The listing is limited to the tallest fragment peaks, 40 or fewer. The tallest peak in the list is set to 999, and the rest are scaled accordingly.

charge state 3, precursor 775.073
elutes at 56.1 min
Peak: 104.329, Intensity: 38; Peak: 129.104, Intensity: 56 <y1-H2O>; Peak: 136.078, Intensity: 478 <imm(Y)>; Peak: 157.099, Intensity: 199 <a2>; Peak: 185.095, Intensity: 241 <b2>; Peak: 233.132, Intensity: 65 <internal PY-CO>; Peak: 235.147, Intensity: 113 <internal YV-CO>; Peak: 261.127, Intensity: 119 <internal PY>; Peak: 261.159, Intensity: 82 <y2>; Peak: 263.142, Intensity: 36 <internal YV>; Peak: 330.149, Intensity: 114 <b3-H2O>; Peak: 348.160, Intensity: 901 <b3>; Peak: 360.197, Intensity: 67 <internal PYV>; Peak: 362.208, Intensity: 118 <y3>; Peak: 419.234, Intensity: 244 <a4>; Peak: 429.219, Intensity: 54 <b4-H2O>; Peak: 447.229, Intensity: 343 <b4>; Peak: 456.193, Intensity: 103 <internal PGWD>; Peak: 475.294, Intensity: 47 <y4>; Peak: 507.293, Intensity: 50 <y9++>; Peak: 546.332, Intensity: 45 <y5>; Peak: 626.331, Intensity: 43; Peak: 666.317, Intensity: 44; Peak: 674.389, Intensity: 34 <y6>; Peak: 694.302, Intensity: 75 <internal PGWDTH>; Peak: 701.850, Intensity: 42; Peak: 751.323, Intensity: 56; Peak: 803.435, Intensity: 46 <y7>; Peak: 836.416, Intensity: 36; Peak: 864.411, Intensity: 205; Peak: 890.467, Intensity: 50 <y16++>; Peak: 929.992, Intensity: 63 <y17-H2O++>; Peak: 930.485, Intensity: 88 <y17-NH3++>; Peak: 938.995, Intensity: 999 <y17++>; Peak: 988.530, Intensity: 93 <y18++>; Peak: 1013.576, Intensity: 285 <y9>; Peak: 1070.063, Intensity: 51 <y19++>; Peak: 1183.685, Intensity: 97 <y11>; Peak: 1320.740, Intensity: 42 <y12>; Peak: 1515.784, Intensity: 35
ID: SPYVPGWDTHGLPIEQALTNK
Posterior probability: 99%
Lower-ranked matches: nothing close
Modified residues: none
Formula: C106H159N27O32
Monoisotopic mass: 2322.1644 Da
Intensity explained: 92%
Neutral mass: 2322.197 Da
Residues whose order the peaks leave open: S1-P2, G6-T9, G11-L12, P13-I14, N20-K21

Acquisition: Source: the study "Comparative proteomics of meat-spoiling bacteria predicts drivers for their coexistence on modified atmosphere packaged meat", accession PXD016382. The sample: material: bacterial cells; medium: meat simulation medium; time: exponential growth phase. The sample was digested using trypsin. The fragmentation method was HCD, and the measurements were made on Q Exactive HF-X.